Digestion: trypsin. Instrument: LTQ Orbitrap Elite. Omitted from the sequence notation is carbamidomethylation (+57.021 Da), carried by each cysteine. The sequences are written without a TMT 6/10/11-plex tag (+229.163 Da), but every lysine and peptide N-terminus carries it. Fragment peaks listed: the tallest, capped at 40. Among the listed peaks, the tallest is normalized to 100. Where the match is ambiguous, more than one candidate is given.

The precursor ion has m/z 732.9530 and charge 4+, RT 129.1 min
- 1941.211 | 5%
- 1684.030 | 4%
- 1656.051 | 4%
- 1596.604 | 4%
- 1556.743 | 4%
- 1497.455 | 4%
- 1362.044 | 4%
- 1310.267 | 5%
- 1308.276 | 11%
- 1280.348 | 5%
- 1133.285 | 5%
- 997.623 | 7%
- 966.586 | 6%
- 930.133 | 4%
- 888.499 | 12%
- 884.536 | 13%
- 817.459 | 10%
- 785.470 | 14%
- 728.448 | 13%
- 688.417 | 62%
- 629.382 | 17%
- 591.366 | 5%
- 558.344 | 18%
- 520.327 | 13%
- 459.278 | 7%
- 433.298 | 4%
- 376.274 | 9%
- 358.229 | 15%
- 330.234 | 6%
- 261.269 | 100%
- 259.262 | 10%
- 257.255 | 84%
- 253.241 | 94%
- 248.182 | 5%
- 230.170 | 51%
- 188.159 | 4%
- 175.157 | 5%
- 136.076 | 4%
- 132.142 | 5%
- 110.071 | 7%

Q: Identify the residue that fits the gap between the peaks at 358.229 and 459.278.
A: Delta = 101.049; match: threonine (T) (residue mass 101.048).

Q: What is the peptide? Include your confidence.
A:
  QTVAVGVIKEVTKAEPASGK	99%

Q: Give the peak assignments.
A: 230.170 [intact tag]; 330.234 [a1]; 358.229 [b1]; 376.274 [y1]; 433.298 [y2]; 459.278 [b2]; 520.327 [y3]; 558.344 [b3]; 591.366 [y4]; 629.382 [b4]; 688.417 [y5]; 728.448 [b5]; 785.470 [b6]; 817.459 [y6]; 884.536 [b7]; 888.499 [y7]; 966.586 [y12++]; 997.623 [b8]; 1656.051 [a12]; 1684.030 [b12]

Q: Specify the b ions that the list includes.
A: b1, b2, b3, b4, b5, b6, b7, b8 and b12.